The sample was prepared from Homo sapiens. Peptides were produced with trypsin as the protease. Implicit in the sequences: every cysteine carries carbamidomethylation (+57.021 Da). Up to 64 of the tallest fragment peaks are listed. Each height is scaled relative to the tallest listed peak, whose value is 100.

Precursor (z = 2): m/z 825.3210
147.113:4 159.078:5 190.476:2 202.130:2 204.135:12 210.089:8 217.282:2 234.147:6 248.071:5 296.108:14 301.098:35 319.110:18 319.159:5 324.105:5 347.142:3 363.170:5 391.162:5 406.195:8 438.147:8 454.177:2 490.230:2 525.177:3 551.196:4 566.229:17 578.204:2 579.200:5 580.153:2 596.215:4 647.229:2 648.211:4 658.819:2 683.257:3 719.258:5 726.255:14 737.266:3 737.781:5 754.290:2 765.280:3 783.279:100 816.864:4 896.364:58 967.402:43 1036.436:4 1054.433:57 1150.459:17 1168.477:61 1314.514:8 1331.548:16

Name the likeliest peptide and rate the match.
ASCYNSALGCCSDGK - confident, 99%

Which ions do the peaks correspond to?
| m/z | ion |
|---|---|
| 147.113 | y1 |
| 159.078 | b2 |
| 204.135 | y2 |
| 248.071 | internal SC |
| 296.108 | internal CY-CO |
| 301.098 | b3-H2O |
| 319.110 | b3 |
| 319.159 | y3 |
| 324.105 | internal CY |
| 406.195 | y4 |
| 438.147 | internal CYN |
| 525.177 | internal SCYN |
| 566.229 | y5 |
| 578.204 | b5-H2O |
| 596.215 | b5 |
| 726.255 | y6 |
| 737.266 | b7-NH3 |
| 737.781 | y13-NH3²⁺ |
| 754.290 | b7 |
| 783.279 | y7 |
| 896.364 | y8 |
| 967.402 | y9 |
| 1054.433 | y10 |
| 1150.459 | y11-H2O |
| 1168.477 | y11 |
| 1314.514 | y12-NH3 |
| 1331.548 | y12 |